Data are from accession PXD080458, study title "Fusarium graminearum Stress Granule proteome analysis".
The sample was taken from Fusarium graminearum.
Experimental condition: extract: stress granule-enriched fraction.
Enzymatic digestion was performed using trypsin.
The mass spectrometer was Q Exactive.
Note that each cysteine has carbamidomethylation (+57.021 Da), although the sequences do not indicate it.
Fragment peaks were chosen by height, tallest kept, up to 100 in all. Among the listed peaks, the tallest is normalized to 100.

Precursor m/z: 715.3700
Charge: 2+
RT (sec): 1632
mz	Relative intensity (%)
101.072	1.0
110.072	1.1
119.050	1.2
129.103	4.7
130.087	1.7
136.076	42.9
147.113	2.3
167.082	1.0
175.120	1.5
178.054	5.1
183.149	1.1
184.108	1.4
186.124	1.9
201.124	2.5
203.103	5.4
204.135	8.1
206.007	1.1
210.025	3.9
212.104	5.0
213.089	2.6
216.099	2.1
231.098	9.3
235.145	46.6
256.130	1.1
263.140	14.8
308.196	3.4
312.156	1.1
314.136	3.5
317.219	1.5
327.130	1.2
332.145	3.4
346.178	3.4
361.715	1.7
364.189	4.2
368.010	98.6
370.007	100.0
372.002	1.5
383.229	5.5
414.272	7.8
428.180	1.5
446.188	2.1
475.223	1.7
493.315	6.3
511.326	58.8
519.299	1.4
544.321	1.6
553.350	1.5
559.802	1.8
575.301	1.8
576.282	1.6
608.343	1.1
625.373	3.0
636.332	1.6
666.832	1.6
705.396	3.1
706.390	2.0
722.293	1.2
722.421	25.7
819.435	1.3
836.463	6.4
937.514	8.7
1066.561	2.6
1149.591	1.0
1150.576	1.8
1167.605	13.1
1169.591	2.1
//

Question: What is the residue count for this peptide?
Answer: The peptide has 13 residues.

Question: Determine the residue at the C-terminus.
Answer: Lysine, i.e. K.

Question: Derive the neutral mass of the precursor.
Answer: Multiplying (m/z − 1.00728) by 2 gives a neutral mass of 1428.725 Da.

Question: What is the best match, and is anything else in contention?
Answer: YVTETNPNPPLGK (almost certain)

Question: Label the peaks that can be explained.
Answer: y5+ (511.326); a2+ (235.145); immonium Y (136.076); y7+ (722.421); b2+ (263.140); y11+ (1167.605); TE internal (231.098); y9+ (937.514); y2+ (204.135); y4+ (414.272); y8+ (836.463); TE-CO internal (203.103); NP internal (212.104); y1-H2O+ (129.103); b3+ (364.189); TET-H2O internal (314.136); b3-H2O+ (346.178); TET internal (332.145); PPL internal (308.196); y7-NH3+ (705.396); y6+ (625.373); y10+ (1066.561); TE-H2O internal (213.089); VT internal (201.124); y1+ (147.113); TETN internal (446.188); TN internal (216.099); y2-H2O+ (186.124); y11-H2O++ (575.301); y11-NH3+ (1150.576); b4-H2O+ (475.223); y7++ (361.715); y1-NH3+ (130.087); y3+ (317.219); NP-CO internal (184.108); y8-NH3+ (819.435); y6-NH3+ (608.343); y11-H2O+ (1149.591)